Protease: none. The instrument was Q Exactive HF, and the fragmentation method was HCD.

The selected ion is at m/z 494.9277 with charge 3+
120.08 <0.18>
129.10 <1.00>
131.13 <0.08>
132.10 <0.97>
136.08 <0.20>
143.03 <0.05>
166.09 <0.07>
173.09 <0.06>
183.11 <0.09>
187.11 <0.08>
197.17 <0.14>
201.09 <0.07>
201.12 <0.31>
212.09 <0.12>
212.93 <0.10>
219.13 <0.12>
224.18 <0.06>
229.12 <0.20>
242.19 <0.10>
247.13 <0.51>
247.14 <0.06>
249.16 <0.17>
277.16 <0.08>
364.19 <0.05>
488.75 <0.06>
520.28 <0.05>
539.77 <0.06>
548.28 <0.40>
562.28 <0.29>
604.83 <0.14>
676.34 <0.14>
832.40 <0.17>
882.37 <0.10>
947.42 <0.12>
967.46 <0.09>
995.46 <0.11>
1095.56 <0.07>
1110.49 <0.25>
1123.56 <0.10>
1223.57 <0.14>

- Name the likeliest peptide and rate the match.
  - KLYDAGRDGFIDL [99%]

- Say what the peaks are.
  120.08 [Imm-F], 132.10 [y1], 136.08 [Imm-Y], 224.18 [b2-H2O], 229.12 [y2-H2O], 242.19 [b2], 247.13 [y2], 249.16 [int(LY-CO)], 277.16 [int(LY)], 488.75 [b9++], 520.28 [b4], 562.28 [b10++], 676.34 [b12++], 1095.56 [a10], 1123.56 [b10], 1223.57 [y11-H2O]

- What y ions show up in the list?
  y1 and y2.

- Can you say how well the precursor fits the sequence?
  Referenced to the computed m/z of 494.9244, the error is +6.6 ppm.

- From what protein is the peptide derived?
  EF-hand domain-containing protein D1 (EFHD1, Q9BUP0), residues 100 to 112.

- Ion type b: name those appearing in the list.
  b2, b4, b9, b10 and b12.